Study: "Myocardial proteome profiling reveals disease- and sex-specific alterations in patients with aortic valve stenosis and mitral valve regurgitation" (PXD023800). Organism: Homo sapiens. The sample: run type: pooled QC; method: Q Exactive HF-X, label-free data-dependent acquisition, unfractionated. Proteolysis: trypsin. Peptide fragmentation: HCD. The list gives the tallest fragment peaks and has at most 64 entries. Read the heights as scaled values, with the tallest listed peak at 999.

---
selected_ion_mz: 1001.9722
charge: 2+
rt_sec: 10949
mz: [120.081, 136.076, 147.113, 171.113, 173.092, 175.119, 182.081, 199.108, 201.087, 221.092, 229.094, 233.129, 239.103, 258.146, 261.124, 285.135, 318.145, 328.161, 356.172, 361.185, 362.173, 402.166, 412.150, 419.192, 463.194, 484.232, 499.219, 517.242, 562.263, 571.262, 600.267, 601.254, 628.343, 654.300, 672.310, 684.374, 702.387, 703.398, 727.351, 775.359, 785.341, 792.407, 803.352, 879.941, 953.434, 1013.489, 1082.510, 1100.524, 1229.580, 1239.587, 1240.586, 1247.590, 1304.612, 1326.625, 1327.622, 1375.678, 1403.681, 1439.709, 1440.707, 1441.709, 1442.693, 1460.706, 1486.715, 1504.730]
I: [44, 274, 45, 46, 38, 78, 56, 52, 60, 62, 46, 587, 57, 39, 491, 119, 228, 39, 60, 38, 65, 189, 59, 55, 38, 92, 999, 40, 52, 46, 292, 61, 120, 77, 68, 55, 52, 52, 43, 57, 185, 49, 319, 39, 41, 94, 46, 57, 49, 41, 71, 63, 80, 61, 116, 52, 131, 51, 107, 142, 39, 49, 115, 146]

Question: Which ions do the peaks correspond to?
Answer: 120.08: immonium F, 136.08: immonium Y, 171.11: internal TP-CO, 182.08: y1, 199.11: internal TP, 221.09: y2-H2O, 233.13: internal PY-CO, 239.10: y2, 258.15: internal GVT, 261.12: internal PY, 285.14: b2, 318.15: internal PYG, 356.17: b3, 362.17: internal TPY, 402.17: y3, 419.19: internal TPYG, 484.23: b5, 499.22: y4, 571.26: b6, 600.27: y5, 654.30: b7-H2O, 672.31: b7, 775.36: a8, 785.34: b8-H2O, 803.35: b8, 1013.49: b10, 1082.51: b11-H2O, 1100.52: b11, 1229.58: b12-H2O, 1247.59: b12, 1304.61: b13, 1375.68: a14, 1403.68: b14, 1486.72: b15-H2O, 1504.73: b15

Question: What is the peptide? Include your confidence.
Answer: FHAGASTMPLSFGVTPYGY
Confidence: 0.99

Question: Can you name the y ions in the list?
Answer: y1, y2, y3, y4 and y5.

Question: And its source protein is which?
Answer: Myomesin-1 (MYOM1, P52179), residues 381 to 399.

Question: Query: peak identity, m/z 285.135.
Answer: Assignment for m/z 285.135: b2, i.e. the first 2 residues (FH), charge 1+.